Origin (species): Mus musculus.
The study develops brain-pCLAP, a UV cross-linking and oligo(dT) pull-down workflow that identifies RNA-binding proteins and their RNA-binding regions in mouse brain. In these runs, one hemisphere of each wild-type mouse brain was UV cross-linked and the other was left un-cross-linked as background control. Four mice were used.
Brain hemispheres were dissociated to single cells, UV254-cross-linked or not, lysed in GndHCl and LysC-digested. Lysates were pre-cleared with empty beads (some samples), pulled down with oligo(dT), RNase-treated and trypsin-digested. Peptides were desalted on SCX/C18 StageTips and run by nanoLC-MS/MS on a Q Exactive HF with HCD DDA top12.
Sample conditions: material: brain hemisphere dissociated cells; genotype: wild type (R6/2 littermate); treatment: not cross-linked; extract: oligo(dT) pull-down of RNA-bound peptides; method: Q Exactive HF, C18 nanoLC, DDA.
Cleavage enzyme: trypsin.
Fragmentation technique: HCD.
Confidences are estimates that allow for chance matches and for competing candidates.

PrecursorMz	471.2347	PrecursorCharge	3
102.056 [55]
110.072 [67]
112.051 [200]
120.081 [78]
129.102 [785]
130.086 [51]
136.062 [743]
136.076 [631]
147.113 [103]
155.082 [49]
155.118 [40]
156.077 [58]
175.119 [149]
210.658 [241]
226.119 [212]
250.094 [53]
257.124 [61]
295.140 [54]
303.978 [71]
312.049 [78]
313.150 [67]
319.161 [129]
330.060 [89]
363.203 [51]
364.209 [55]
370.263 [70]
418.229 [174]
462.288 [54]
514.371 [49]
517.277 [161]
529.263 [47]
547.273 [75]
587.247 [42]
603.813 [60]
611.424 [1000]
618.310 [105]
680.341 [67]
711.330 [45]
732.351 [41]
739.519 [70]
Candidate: KYAPGYNAEVGDK [99%]
Mods: none | Formula: C63H94N16O21 | Bonds covered: 8 of 12 | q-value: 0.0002 | Source protein: NADH dehydrogenase [ubiquinone] 1 alpha subcomplex subunit 10, mitochondrial (Ndufa10, Q99LC3) | Residues: 338-350 | Residues the ladder does not order: K1-A3, P4-G5, G11-D12
Peak labels:
129.102  y1-H2O
136.076  immonium Y
226.119  int. APG
418.229  y4
517.277  b5
319.161  y3
618.310  y6
147.113  y1
547.273  y5
680.341  b6
102.056  immonium E
130.086  y1-NH3
363.203  b3
529.263  y5-H2O
732.351  y7